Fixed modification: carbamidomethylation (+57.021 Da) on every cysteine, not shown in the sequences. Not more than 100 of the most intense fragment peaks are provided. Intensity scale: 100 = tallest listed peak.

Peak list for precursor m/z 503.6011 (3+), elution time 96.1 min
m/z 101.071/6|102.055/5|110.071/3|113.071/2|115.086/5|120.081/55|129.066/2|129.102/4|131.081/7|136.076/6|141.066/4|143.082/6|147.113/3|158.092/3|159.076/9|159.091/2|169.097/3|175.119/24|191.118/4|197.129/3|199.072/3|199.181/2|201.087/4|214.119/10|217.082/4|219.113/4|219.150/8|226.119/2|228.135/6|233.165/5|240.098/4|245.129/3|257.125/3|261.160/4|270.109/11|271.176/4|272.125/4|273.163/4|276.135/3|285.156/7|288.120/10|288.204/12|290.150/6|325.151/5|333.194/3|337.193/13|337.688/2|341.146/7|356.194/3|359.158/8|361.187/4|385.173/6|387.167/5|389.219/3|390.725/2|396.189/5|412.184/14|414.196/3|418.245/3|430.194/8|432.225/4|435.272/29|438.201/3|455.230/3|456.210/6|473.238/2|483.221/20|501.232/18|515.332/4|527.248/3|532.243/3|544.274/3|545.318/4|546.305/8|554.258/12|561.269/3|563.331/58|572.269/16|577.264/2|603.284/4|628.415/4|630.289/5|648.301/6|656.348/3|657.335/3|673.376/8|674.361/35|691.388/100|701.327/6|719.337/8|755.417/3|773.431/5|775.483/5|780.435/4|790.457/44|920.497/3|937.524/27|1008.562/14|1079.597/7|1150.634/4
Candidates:
  ASEAAAAFVQQFLR (secure, 99%)
Molecular formula: C68H105N19O20
Theoretical neutral mass: 1507.7783 Da
Error: +2.1 ppm
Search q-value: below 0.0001
Protein: HEAT repeat-containing protein (TGME49_229180, A0A125YUH4)
Position in protein: 1000-1013
Residues the ladder does not order: A1-S2
Assignments: 175.119 -> y1 | 288.204 -> y2 | 435.272 -> y3 | 563.331 -> y4 | 691.388 -> y5 | 790.457 -> y6 | 937.524 -> y7 | 1008.562 -> y8 | 1079.597 -> y9 | 1150.634 -> y10 | 159.076 -> b2 | 288.120 -> b3 | 359.158 -> b4 | 430.194 -> b5 | 501.232 -> b6 | 572.269 -> b7 | 719.337 -> b8 | 158.092 -> y1-NH3 | 271.176 -> y2-NH3 | 418.245 -> y3-NH3 | 545.318 -> y4-H2O | 546.305 -> y4-NH3 | 674.361 -> y5-NH3 | 337.688 -> y5-NH3 2+ | 773.431 -> y6-NH3 | 920.497 -> y7-NH3 | 141.066 -> b2-H2O | 270.109 -> b3-H2O | 341.146 -> b4-H2O | 412.184 -> b5-H2O | 483.221 -> b6-H2O | 554.258 -> b7-H2O | 701.327 -> b8-H2O | 131.081 -> a2 | 473.238 -> a6 | 544.274 -> a7 | 115.086 -> AA-CO internal | 143.082 -> AA internal | 191.118 -> AF-CO internal | 199.072 -> SE-H2O internal | 201.087 -> EA internal | 214.119 -> AAA internal | 217.082 -> SE internal | 219.113 -> AF internal | 228.135 -> VQ internal | 233.165 -> FL-CO internal | 257.125 -> QQ internal | 261.160 -> FL internal | 272.125 -> EAA internal | 276.135 -> QF internal | 285.156 -> AAAA internal | 290.150 -> AAF internal | 356.194 -> VQQ internal | 361.187 -> AAAF internal | 389.219 -> QFL internal | 101.071 -> imm. Q | 102.055 -> imm. E | 120.081 -> imm. F

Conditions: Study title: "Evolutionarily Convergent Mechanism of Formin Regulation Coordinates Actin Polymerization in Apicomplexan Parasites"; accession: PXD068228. Species of origin: Toxoplasma gondii ME49. Proteolytic enzyme: trypsin. Data were collected on Orbitrap Eclipse.